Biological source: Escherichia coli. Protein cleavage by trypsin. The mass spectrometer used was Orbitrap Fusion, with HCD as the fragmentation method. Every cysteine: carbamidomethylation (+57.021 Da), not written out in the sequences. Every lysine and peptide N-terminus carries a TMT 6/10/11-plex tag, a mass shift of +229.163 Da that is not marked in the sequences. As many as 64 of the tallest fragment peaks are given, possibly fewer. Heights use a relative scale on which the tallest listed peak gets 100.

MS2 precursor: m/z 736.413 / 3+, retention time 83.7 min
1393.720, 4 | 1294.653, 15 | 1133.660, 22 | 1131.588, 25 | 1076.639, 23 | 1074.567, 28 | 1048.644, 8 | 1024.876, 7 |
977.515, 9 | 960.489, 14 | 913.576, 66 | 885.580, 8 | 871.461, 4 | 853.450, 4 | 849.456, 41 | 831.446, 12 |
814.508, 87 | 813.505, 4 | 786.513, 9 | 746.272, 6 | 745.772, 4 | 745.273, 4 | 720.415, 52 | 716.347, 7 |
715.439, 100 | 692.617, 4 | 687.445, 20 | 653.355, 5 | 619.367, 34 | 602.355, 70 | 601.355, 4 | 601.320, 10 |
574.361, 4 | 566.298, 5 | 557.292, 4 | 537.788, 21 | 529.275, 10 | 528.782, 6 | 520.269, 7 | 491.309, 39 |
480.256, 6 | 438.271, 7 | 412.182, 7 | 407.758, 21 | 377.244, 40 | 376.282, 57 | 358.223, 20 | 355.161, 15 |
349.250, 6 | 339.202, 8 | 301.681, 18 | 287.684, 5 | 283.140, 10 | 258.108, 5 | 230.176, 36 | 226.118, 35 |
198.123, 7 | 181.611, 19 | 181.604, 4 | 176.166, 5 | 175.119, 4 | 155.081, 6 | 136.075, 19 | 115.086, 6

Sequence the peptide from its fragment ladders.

Converting the precursor at m/z 736.413 (3+) to neutral mass gives 2206.217 Da.

y series, C-terminal residue first, counted from water plus a proton (19.018):
y1 376.282: +357.264 = K(+229.16)
y2 491.309: +115.027 = D
y3 619.367: +128.058 = Q
y4 720.415: +101.048 = T
y5 849.456: +129.041 = E
y6 977.515: +128.059 = Q
y7 1074.567: +97.052 = P
y8 1131.588: +57.021 = G
y9 1294.653: +163.065 = Y
y10 1393.720: +99.067 = V
Between the last y ion and the whole peptide (MH+): 813.50 = a gap, not read here

b series | from N-terminus | start H+ (1.007):
b1 377.244: +376.237 = F with the terminal +229.16
b3 602.355: +225.111 = maybe P + Q; order not shown
b4 715.439: +113.084 = L/I
b5 814.508: +99.069 = V
b6 913.576: +99.068 = V
b7 1076.639: +163.063 = Y
b8 1133.660: +57.021 = G

These steps get as far as F[225.111 Da]LVVYGPQETQDK, leaving the gaps open. Read L as L or I.

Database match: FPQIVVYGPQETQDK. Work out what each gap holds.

PQ weighs 225.111, for the gap of 225.111.
Whole peptide: calculated 2206.204 Da, measured 2206.217.

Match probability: 99%
Peak assignments: y1 +K = 376.282 | y2 +D = 491.309 | y3 +Q = 619.367 | y4 +T = 720.415 | y5 +E = 849.456 | y6 +Q = 977.515 | y7 +P = 1074.567 | y7 2+ = 537.788 | y8 +G = 1131.588 | y8 2+ = 566.298 | y9 +Y = 1294.653 | y10 +V = 1393.720 | b1 +F = 377.244 | b3 +PQ = 602.355 | b4 +I = 715.439 | b5 +V = 814.508 | b6 +V = 913.576 | b7 +Y = 1076.639 | b8 +G = 1133.660 | y3-H2O = 601.355 | y5-H2O = 831.446 | y6-NH3 = 960.489 | y6-H2O 2+ = 480.256 | y7-H2O 2+ = 528.782 | y7-NH3 2+ = 529.275 | y8-H2O 2+ = 557.292 | a1 = 349.250 | a3 = 574.361 | a4 = 687.445 | a5 = 786.513 | a6 = 885.580 | a7 = 1048.644 | internal-GP = 155.081 | internal-PQ-CO = 198.123 | internal-PQ = 226.118 | internal-QE = 258.108 | internal-GPQ = 283.140 | internal-PQI = 339.202 | internal-PQE = 355.161 | internal-GPQE = 412.182 | internal-PQIV = 438.271 | Y immonium = 136.075